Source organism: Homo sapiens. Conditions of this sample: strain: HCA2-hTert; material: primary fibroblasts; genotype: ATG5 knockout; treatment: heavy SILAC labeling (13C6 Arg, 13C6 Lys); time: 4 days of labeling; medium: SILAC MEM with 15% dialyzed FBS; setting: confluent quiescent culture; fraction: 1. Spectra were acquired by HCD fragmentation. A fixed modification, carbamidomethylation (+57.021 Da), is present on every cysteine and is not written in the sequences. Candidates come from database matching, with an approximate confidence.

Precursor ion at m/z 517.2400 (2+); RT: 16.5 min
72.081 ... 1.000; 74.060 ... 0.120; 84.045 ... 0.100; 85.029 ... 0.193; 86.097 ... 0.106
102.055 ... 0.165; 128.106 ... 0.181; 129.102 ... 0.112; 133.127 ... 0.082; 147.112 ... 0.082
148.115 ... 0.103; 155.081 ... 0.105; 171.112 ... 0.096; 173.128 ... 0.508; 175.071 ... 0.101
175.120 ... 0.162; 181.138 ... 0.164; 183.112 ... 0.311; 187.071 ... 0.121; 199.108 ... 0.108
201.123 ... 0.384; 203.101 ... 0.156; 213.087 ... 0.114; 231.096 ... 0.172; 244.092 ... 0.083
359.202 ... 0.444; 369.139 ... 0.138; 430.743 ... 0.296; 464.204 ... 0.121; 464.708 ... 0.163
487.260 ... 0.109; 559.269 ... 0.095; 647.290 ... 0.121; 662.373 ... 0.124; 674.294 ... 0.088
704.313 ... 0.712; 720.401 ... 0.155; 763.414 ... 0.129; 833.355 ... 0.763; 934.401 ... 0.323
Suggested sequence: VTEGCQPSR
Confidence: 99%
Could also be: none
Explained intensity: 67%
Source protein: Filamin-B (FLNB, O75369)
Species: Homo sapiens
Measured neutral mass: 1032.465 Da
Assigned peaks: 72.081 is immonium V | 74.060 is immonium T | 84.045 is immonium E-18 | 102.055 is immonium E | 173.128 is a2 | 175.120 is y1 | 183.112 is b2-18 | 187.071 is int EG | 201.123 is b2 | 203.101 is int TE-28 | 213.087 is int TE-18 | 231.096 is int TE | 359.202 is y3 | 487.260 is y4 | 647.290 is y5 | 704.313 is y6 | 833.355 is y7 | 934.401 is y8